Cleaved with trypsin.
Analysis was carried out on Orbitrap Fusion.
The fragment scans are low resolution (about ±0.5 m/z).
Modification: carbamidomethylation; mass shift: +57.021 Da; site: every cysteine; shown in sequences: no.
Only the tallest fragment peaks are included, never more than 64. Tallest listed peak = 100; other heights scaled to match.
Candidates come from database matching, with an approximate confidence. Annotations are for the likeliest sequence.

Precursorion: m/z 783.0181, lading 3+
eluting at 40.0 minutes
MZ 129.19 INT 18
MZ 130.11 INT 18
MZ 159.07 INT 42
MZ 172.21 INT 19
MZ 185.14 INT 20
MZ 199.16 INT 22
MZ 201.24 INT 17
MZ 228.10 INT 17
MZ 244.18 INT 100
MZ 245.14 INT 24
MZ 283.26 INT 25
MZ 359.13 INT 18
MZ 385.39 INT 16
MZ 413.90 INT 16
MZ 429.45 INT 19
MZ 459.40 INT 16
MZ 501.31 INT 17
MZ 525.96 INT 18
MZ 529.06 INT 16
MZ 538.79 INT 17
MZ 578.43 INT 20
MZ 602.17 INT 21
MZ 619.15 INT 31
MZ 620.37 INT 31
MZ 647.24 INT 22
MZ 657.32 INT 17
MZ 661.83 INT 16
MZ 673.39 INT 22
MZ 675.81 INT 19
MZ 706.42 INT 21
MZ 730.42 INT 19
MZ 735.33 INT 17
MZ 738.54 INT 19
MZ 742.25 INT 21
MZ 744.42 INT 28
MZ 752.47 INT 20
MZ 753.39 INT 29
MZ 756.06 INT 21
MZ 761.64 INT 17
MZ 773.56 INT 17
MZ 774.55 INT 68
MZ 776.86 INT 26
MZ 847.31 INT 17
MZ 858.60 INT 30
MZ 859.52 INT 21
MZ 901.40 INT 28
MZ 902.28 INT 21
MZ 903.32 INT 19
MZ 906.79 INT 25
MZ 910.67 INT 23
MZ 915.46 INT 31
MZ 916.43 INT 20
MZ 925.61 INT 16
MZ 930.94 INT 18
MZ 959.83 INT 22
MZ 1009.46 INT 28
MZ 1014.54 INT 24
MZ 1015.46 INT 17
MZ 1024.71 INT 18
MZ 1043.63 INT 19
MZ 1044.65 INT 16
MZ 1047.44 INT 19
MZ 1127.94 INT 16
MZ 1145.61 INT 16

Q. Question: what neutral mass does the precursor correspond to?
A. By the relation M = (m/z − 1.00728) × 3, M is 2346.032 Da.

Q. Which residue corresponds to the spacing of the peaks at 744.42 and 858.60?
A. A residue mass of 114.04, that of asparagine (N), matches the observed gap of 114.18.

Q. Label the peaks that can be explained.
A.
- y1-NH3, 130.11
- imm W, 159.07
- y2 or b2, 244.18
- y3, 359.13
- b5, 619.15
- y7, 673.39
- y8, 744.42
- y9, 858.60
- y9 13C, 859.52
- b8, 901.40
- b8 13C, 902.28
- y10, 915.46
- y10 13C, 916.43
- b9, 1014.54
- b9 13C, 1015.46
- b21-H2O++ or y21-H2O++, 1043.63
- b10, 1145.61

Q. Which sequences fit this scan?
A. WGMEDPGQLMTGEGNASGVADPK, probability 99%